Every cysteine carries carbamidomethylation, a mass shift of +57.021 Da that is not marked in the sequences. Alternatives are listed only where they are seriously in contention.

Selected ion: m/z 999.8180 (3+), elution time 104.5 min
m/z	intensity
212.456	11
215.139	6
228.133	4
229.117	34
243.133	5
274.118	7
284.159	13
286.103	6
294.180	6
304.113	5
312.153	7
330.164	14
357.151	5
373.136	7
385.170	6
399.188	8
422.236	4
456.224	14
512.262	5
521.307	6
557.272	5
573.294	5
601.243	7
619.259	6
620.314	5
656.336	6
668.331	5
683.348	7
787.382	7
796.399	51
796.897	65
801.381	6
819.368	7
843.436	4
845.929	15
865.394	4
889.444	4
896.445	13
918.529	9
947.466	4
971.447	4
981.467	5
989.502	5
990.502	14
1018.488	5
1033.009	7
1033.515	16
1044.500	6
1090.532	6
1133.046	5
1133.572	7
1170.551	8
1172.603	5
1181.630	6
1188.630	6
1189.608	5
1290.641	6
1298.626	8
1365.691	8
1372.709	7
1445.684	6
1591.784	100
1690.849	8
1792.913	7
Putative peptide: DITSDSLSLSWTVPEGQFDHFLVQFK as its M+1 isotope (90%)
Elemental formula: C138H202N32O43
Cleavages seen: 15 of 25
Protein: Tenascin-X (TNXB, P22105)
Residues: 2204-2229
Species: Homo sapiens
Observed mass: 2996.432 Da (M+1 peak)
Ion assignments: 1591.784 is y13 | 796.897 is y13^2 13C | 796.399 is y13^2 | 229.117 is b2 | 1033.515 is y17^2 13C | 845.929 is y14^2 | 330.164 is b3 | 896.445 is y15^2 | 918.529 is y7 | 1690.849 is y14 | 399.188 is b4-18 | 1365.691 is y11 | 312.153 is b3-18 | 683.348 is y11^2 | 601.243 is b6-18 | 819.368 is b8 | 274.118 is internal SW | 1033.009 is y17^2 | 787.382 is y13-18^2 | 215.139 is internal IT | 619.259 is b6 | 294.180 is y2 | 521.307 is y4 | 286.103 is internal TSD-18 | 1290.641 is y22^2 | 1189.608 is y20^2 | 304.113 is internal TSD | 989.502 is y16^2 | 228.133 is internal VQ | 422.236 is y3

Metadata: Source organism: Homo sapiens. Proteolysis was carried out with trypsin. Frag. method: HCD.